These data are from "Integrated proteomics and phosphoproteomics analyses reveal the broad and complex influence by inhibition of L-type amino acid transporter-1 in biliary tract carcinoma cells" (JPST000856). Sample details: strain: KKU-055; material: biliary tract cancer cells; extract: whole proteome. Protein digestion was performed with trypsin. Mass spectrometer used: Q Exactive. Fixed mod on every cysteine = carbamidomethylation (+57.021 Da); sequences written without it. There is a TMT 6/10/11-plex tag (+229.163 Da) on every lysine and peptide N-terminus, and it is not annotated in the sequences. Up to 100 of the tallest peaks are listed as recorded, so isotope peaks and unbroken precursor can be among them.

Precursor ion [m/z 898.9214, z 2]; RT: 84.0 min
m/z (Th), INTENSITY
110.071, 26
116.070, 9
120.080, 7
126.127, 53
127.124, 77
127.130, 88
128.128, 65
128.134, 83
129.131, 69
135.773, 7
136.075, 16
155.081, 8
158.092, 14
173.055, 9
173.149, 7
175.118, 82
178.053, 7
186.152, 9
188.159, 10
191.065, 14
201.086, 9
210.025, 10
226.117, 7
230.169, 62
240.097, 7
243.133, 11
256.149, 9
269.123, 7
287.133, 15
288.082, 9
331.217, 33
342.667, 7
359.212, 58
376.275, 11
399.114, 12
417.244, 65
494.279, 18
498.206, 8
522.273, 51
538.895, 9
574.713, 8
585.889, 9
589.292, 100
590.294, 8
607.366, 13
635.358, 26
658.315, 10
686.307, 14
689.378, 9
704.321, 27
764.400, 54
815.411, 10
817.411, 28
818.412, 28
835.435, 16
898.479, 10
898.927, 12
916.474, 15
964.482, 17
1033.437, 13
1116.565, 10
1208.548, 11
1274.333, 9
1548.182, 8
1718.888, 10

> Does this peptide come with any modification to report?
Modified: yes (deamidation on N8).

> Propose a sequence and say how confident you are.
1. EYLEAEEN[+0.9840]GDLER [99%]

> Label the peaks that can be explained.
175.12 [y1], 417.24 [y3], 589.29 [y5], 704.32 [y6], 1033.44 [y9], 359.21 [b1], 522.27 [b2], 635.36 [b3], 764.40 [b4], 835.44 [b5], 964.48 [b6], 1208.55 [b8], 158.09 [y1-17], 287.13 [y2-17], 686.31 [y6-18], 331.22 [a1], 494.28 [a2], 607.37 [a3], 173.06 [int(N[+0.9840]G)], 201.09 [int(EA)], 243.13 [int(LE)], 288.08 [int(N[+0.9840]GD)], 136.08 [imm Y], 230.17 [tag ion], 126.13 [tag reporter], 127.12 [tag reporter], 127.13 [tag reporter], 128.13 [tag reporter], 128.13 [tag reporter], 129.13 [tag reporter], 590.29 [y5+i]